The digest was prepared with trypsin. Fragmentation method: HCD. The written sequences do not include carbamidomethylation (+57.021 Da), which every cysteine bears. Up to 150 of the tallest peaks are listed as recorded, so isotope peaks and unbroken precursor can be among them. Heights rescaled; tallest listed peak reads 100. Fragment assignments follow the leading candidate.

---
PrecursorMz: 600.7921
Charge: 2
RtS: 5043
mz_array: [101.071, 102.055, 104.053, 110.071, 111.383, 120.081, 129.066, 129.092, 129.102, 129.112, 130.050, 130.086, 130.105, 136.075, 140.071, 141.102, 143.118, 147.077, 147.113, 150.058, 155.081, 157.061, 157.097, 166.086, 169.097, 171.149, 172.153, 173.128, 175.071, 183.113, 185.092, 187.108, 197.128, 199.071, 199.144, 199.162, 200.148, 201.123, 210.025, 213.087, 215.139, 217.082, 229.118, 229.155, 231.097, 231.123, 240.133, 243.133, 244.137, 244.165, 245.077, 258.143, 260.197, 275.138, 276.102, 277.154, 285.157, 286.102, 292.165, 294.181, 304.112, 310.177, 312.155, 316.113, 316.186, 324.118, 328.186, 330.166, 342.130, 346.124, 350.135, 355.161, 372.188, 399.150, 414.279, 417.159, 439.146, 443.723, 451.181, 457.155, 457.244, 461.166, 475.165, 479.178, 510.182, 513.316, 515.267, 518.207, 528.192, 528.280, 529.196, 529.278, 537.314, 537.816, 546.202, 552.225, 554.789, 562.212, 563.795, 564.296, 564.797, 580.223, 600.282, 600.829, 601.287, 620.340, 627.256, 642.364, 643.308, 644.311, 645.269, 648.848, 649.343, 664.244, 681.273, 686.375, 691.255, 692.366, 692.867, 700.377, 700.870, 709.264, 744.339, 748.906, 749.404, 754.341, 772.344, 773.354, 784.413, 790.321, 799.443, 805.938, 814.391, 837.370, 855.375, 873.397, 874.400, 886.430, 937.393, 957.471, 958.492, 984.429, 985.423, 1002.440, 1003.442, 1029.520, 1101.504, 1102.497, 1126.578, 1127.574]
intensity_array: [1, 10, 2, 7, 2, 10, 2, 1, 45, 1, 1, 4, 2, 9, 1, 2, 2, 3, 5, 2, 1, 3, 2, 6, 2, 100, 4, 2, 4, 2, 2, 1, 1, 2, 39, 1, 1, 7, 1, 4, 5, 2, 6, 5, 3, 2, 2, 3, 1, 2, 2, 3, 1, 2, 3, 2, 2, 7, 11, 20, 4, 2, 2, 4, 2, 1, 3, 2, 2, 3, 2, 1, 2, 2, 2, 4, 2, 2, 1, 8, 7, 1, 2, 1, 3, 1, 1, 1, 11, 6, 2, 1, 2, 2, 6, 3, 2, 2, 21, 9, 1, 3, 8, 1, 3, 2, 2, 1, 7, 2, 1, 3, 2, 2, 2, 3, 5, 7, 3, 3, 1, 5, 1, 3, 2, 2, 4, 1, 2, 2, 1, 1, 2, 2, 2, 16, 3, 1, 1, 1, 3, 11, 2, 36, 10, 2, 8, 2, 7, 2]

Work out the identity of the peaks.
E immonium = 102.055 | F immonium = 120.081 | Y immonium = 136.075 | y_1 = 166.086 | a_2 = 171.149 | a_2 iso1 = 172.153 | b_2 = 199.144 | b_2 iso1 = 200.148 | int VE-CO = 201.123 | int ET-H2O = 213.087 | int ED-CO = 217.082 | int VE = 229.118 | int ET = 231.097 | int ED = 245.077 | y_2-NH3 = 277.154 | int YK = 292.165 | y_2 = 294.181 | b_3-H2O = 310.177 | int VET-H2O = 312.155 | int EDA = 316.113 | b_3 = 328.186 | int VET = 330.166 | int TED = 346.124 | int DAY = 350.135 | int TEDA = 417.159 | y_3 = 457.244 | int ETED = 475.165 | int EDAY = 479.178 | y_4 = 528.280 | y_5 = 643.308 | y_5 iso1 = 644.311 | b_7 = 744.339 | y_6-H2O = 754.341 | y_6 = 772.344 | y_6 iso1 = 773.354 | y_7 = 873.397 | y_7 iso1 = 874.400 | y_8-H2O = 984.429 | y_8 = 1002.440 | y_8 iso1 = 1003.442 | y_9 = 1101.504

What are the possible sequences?
1. VVETEDAYKF [99%]

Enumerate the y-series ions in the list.
y1, y2, y3, y4, y5, y6, y7, y8 and y9.

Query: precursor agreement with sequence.
Error in ppm: -1.1 (calculated m/z 600.7928).

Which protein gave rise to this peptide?
Ras-related protein Rab-35 (RAB35, Q15286), residues 129 to 138.

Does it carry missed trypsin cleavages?
Uncut after K9; total 1.